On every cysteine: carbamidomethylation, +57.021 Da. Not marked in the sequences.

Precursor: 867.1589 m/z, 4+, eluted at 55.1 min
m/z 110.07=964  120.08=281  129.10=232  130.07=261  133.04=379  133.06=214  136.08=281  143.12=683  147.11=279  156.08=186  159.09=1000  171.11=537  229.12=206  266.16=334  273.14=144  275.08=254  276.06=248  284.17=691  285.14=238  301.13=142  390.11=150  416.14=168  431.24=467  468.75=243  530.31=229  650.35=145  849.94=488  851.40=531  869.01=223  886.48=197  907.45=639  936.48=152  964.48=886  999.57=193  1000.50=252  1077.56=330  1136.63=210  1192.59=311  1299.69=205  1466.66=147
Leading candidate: GLEIAHDDILDCNWDGDQVYHLNEIVFHK
Certainty: probable
Also possible: none in contention
Calculated mass: 3464.6096 Da
Precursor error: -0.9 ppm
Share of listed intensity explained: 89%
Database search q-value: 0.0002
Precursor neutral mass: 3464.606 Da
Order not fixed by the main ion series: G1-L2, E3-D8, C12-N13, G16-V19, N23-I25
Fragment ions:
Imm-H	110.07
Imm-F	120.08
y1-H2O	129.10
Imm-C(cam)	133.04
Imm-Y	136.08
a2	143.12
y1	147.11
Imm-W	159.09
b2	171.11
internal DI	229.12
y2-H2O	266.16
internal CN	275.08
internal DC	276.06
y2	284.17
internal FH	285.14
internal DCN	390.11
internal DGDQ	416.14
y3	431.24
y4	530.31
y10++	650.35
y14++	849.94
b8	851.40
y7	886.48
y15++	907.45
b9	964.48
y8	999.57
y16++	1000.50
b10	1077.56
y9	1136.63
b11	1192.59
y10	1299.69
b13	1466.66

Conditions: Cleavage enzyme: trypsin. Peptides were fragmented with HCD and the spectra were recorded on Q Exactive HF-X.